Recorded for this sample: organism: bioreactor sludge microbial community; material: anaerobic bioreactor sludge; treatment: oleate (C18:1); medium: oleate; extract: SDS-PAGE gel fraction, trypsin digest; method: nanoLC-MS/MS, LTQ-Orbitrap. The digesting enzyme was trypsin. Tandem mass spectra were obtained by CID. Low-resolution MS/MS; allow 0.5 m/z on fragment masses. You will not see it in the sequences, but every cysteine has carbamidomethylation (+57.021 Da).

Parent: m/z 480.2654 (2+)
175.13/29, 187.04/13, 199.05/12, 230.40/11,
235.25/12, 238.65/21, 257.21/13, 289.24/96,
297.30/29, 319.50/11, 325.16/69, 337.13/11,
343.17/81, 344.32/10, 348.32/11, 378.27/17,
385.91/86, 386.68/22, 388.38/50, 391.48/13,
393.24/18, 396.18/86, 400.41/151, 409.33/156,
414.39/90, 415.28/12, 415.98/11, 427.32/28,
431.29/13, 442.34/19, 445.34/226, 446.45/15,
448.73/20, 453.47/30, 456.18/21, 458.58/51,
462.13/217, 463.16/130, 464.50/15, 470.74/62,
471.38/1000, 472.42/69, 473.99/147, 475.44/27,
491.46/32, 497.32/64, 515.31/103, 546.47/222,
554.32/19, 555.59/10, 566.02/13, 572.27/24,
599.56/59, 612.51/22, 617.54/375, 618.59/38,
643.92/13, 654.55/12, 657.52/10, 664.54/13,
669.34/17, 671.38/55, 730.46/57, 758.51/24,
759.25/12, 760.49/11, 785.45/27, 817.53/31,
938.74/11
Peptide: AASIATGVNR (prob. 0.99)
Mods: none
Chemical formula: C39H70N14O14
Bonds covered: 8 of 9
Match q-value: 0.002
Labelled peaks:
- 471.38: precursor-H2O++
- 617.54: y6+
- 445.34: y4+
- 546.47: y5+
- 409.33: y8++
- 400.41: y8-H2O++
- 515.31: b6+
- 289.24: y2+
- 414.39: b5+
- 396.18: b5-H2O+
- 343.17: b4+
- 325.16: b4-H2O+
- 497.32: b6-H2O+
- 730.46: y7+
- 671.38: b8+
- 388.38: y3+
- 618.59: y6+ isotope
- 817.53: y8+
- 175.13: y1+
- 427.32: y4-H2O+
- 785.45: b9+
- 572.27: b7+
- 446.45: y4+ isotope
- 415.28: b5+ isotope